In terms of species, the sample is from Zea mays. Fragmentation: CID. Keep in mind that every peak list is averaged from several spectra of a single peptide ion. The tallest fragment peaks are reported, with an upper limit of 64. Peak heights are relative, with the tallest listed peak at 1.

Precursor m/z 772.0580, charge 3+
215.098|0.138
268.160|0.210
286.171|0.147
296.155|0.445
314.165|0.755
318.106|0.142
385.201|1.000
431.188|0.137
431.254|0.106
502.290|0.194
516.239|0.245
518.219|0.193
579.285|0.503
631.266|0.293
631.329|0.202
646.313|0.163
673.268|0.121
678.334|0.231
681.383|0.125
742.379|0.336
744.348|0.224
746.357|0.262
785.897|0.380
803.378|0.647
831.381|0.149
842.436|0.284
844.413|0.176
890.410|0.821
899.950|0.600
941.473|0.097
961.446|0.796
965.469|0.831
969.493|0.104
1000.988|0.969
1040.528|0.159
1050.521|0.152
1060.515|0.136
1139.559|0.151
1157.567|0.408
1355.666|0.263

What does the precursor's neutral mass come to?
2313.152 Da, which is the difference m/z − 1.00728 multiplied by 3.

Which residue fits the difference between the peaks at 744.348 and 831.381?
Peak-to-peak difference 87.033; matches serine (S), residue mass 87.032.

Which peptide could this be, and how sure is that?
  [Acetyl]-ATVAMDISKPTPVASGDEAAAAAK: very high, 99%

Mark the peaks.
431.254 y5, 502.290 y6, 631.329 y7, 746.357 y8, 803.378 y9, 890.410 y10, 961.446 y11, 1060.515 y12, 1355.666 y15, 678.334 y15 2+, 742.379 y16 2+, 785.897 y17 2+, 899.950 y19 2+, 965.469 y20 2+, 1000.988 y21 2+, 1050.521 y22 2+, 215.098 b2, 314.165 b3, 385.201 b4, 516.239 b5, 631.266 b6, 744.348 b7, 831.381 b8, 1157.567 b11, 579.285 b11 2+, 296.155 b3-H2O, 1139.559 b11-H2O, 286.171 a3, 268.160 internal PVA, 318.106 internal AMD, 431.188 internal AMDI

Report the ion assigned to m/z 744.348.
The annotation at m/z 744.348 is b7, which stands for the first 7 residues (ATVAMDI), charge 1+.

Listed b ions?
b2, b3, b4, b5, b6, b7, b8 and b11.

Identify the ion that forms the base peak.
It is b4 at m/z 385.201: the first 4 residues (ATVA), charge 1+.